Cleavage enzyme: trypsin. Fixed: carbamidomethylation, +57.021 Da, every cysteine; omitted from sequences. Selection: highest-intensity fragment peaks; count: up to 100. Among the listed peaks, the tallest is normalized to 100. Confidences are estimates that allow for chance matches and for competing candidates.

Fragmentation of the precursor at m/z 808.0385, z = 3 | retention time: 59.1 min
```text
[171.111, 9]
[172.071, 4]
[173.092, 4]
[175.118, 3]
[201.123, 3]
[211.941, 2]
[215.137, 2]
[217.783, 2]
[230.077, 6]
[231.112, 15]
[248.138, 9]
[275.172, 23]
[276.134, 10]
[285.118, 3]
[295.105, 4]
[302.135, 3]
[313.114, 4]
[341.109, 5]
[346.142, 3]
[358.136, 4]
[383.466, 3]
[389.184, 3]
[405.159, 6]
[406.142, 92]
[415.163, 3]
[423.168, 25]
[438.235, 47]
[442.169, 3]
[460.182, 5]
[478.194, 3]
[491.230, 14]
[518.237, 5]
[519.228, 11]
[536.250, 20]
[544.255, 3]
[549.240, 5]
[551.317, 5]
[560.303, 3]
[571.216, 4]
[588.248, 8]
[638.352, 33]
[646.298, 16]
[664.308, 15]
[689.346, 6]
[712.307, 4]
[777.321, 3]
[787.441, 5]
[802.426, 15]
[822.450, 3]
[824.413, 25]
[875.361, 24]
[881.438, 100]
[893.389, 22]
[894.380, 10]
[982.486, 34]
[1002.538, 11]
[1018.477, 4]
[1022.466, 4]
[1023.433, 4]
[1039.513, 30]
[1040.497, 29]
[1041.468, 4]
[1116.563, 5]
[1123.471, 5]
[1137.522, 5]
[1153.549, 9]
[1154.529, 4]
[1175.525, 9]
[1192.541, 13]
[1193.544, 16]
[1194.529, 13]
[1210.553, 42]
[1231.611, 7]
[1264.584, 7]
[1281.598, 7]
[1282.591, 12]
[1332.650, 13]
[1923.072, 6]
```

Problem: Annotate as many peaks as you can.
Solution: 275.17 = y3 +GAK | 438.24 = y4 +Y | 551.32 = y5 +I | 638.35 = y6 +S | 824.41 = y8 +GE | 881.44 = y9 +G | 982.49 = y10 +T | 1039.51 = y11 +G | 1153.55 = y12 +N | 1210.55 = y13 +G | 1281.60 = y14 +A | 276.13 = b2 +QF | 423.17 = b3 +M(ox) | 536.25 = b4 +I | 664.31 = b5 +Q | 893.39 = b8 +GGD | 201.12 = y2-NH3 | 1022.47 = y11-NH3 | 1192.54 = y13-H2O | 1193.54 = y13-NH3 | 1264.58 = y14-NH3 | 405.16 = b3-H2O | 406.14 = b3-NH3 | 518.24 = b4-H2O | 519.23 = b4-NH3 | 646.30 = b5-H2O | 875.36 = b8-H2O | 1023.43 = b9-NH3 | 1123.47 = b10-H2O | 1194.53 = b11-H2O | 248.14 = a2 | 172.07 = internal GN | 173.09 = internal TA | 230.08 = internal GGD | 358.14 = internal QGGD | 389.18 = internal M(ox)IQ

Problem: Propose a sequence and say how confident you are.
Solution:
1. QFM(ox)IQGGDFTAGNGTGGESIYGAK (0.99)
Likely co-fragmented peptide: VALTDNSIIEENLGK/2 at m/z 808.43, with 171.11 = b2 | 560.30 = y5 | 689.35 = y6 | 802.43 = y7 | 1231.61 = y11